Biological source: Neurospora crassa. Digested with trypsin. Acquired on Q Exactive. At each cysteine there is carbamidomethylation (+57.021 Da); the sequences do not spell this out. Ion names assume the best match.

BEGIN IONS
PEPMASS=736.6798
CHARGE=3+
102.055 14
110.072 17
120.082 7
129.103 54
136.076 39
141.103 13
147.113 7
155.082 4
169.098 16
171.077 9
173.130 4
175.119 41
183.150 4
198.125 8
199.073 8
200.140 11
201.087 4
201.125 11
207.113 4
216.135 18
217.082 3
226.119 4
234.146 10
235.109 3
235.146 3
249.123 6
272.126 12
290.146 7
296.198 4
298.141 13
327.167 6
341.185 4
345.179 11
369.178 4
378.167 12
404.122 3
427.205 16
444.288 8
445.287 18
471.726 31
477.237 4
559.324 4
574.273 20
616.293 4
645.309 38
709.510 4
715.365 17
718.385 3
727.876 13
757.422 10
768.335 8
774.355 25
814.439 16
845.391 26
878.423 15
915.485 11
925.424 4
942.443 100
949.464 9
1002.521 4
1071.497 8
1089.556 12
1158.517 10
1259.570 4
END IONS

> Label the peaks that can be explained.
y1: 175.12
y2: 290.15
y3: 427.21
y4: 574.27
y5: 645.31
y6: 774.36
y7: 845.39
y8: 942.44
y8(2+): 471.73
y9: 1071.50
y10: 1158.52
y11: 1259.57
b2: 216.14
b3: 345.18
b6: 616.29
b7: 715.37
b8: 878.42
b9: 949.46
y8-17: 925.42
b2-18: 198.13
b3-18: 327.17
int PA-28: 141.10
int PA: 169.10
int SE-18: 199.07
int AE: 201.09
int YA-28: 207.11
int SE: 217.08
int YA: 235.11
int VGD: 272.13
int EPA: 298.14
int PAEA: 369.18
int DVY: 378.17
immonium E: 102.06
immonium H: 110.07
immonium F: 120.08
immonium Y: 136.08

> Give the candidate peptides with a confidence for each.
SKEVGDVYATSEPAEAFHDR (confidence 99%)

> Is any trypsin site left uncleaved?
1, namely after K2.

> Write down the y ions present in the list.
y1, y2, y3, y4, y5, y6, y7, y8, y9, y10 and y11.

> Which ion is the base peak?
The ion y8 gives the peak at m/z 942.443; it corresponds to the last 8 residues (PAEAFHDR), charge 1+.

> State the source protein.
26S proteasome non-ATPase regulatory subunit 3 (rpn-3, Q7S4G9), residues 473 to 492.